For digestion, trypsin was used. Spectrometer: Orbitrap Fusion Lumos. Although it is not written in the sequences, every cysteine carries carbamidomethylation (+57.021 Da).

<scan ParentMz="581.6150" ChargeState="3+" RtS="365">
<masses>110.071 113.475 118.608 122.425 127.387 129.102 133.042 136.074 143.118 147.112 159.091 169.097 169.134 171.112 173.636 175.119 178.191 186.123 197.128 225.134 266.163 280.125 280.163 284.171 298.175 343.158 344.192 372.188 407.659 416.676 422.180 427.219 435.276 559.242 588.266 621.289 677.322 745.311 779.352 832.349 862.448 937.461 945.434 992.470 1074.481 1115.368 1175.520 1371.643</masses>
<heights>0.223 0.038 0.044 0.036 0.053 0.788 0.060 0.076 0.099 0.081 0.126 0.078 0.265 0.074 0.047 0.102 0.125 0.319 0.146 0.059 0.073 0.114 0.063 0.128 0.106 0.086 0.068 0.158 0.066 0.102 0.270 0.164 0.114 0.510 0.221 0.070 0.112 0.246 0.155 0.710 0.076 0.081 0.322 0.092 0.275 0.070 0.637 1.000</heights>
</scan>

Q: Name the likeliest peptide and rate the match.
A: GKGEPVTELSWHSCR, 0.99

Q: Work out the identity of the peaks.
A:
175.12  y(1)+
422.18  y(3)+
559.24  y(4)+
280.13  y(4)++
745.31  y(5)+
832.35  y(6)+
416.68  y(6)++
945.43  y(7)+
1074.48  y(8)+
1175.52  y(9)+
588.27  y(9)++
1371.64  y(11)+
779.35  y(13)++
186.12  b(2)+
372.19  b(4)+
677.32  y(11)-H2O++
169.10  b(2)-NH3+
225.13  b(3)-H2O+
344.19  a(4)+
169.13  internal PV-CO
197.13  internal PV
280.16  internal PVT-H2O
298.18  internal PVT
427.22  internal EPVT
110.07  Imm-H
133.04  Imm-C(cam)
159.09  Imm-W

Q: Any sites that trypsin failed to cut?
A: 1 left uncut: after K2.

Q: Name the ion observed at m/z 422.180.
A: m/z 422.180: y(3)+, the last 3 residues (SCR), charge 1+.

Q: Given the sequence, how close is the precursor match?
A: m/z (calc) = 581.6141; error = +1.5 ppm.

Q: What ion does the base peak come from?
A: What appears at m/z 1371.643 is y(11)+, namely the last 11 residues (PVTELSWHSCR), charge 1+.